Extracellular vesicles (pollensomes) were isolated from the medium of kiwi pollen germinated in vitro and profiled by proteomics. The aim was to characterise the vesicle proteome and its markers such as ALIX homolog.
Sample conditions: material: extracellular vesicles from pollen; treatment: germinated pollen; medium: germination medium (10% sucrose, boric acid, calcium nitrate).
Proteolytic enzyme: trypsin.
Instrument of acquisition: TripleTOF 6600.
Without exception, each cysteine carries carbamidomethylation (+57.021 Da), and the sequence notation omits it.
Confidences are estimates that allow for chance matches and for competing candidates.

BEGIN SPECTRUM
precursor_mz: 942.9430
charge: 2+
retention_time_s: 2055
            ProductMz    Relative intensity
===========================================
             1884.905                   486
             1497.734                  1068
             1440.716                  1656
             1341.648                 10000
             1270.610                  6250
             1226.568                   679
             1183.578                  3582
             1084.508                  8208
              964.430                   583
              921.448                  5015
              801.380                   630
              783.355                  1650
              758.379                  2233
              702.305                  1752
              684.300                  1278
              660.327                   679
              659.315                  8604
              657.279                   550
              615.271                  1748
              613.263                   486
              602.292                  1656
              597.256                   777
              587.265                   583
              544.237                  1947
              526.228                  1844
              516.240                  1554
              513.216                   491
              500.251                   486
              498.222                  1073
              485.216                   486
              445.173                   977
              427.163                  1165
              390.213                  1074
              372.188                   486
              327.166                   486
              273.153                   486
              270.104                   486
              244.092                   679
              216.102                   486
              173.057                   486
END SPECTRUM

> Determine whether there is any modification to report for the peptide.
Modifications to report: none.

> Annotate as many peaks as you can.
y3 (390.21), y5 (602.29), y6 (659.32), y7 (758.38), y8 (921.45), y9 (1084.51), y10 (1183.58), y11 (1270.61), y12 (1341.65), y13 (1440.72), y14 (1497.73), b2 (173.06), b3 (244.09), b7 (544.24), b8 (615.27), b9 (702.31), b10 (801.38), b11 (964.43), b13 (1226.57), b7-H2O (526.23), b8-H2O (597.26), b9-H2O (684.30), b10-H2O (783.36), a7 (516.24)

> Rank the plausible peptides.
DGASGGVASVYYVGPDGWK
Confidence: 0.99
Other candidates: none in contention

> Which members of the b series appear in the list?
b2, b3, b7, b8, b9, b10, b11 and b13.

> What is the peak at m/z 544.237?
The ion b7 accounts for m/z 544.237: the first 7 residues (DGASGGV), charge 1+.

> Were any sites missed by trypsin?
There are none.

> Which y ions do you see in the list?
y3, y5, y6, y7, y8, y9, y10, y11, y12, y13 and y14.